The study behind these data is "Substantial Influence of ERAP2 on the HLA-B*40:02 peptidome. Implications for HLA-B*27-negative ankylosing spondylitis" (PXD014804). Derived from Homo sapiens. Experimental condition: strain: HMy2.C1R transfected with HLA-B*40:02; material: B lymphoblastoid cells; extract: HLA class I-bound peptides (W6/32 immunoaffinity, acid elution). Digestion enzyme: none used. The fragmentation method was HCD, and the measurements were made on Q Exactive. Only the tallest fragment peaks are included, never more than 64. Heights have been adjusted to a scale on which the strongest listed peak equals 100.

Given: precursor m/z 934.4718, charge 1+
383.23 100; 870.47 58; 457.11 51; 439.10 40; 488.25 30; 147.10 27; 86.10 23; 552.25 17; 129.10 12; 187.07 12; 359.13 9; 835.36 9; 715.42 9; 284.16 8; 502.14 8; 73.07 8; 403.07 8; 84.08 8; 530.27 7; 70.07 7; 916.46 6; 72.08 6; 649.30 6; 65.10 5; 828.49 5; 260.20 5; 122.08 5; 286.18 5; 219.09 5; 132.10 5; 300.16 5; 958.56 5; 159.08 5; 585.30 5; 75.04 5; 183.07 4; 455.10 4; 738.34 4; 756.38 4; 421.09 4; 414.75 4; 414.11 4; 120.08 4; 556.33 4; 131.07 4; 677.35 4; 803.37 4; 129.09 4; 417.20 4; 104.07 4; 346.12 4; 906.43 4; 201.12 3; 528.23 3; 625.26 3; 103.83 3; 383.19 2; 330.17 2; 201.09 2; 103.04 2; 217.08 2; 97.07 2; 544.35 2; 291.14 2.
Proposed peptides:
* KEFM(+15.99)PPGL [99%]
Mods: oxidation on M4; Formula: C43H67N9O12S; Intensity explained: 45%; Bond coverage: 4 of 7; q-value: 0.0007; From protein: Serine--tRNA ligase, cytoplasmic (SARS1, P49591); Neutral mass: 933.465 Da; Order not fixed by the main ion series: K1-F3, P6-G7
Explained peaks: immonium P (70.07) | immonium K-NH3 (84.08) | immonium L/I (86.10) | immonium F (120.08) | y1 (132.10) | y3 (286.18) | y4 (383.23) | b4-CH4SO (488.25) | y5 (530.27) | b4 (552.25) | b5-CH4SO (585.30) | b5 (649.30) | b7 (803.37) | precursor-CH4SO (870.47) | precursor-H2O (916.46)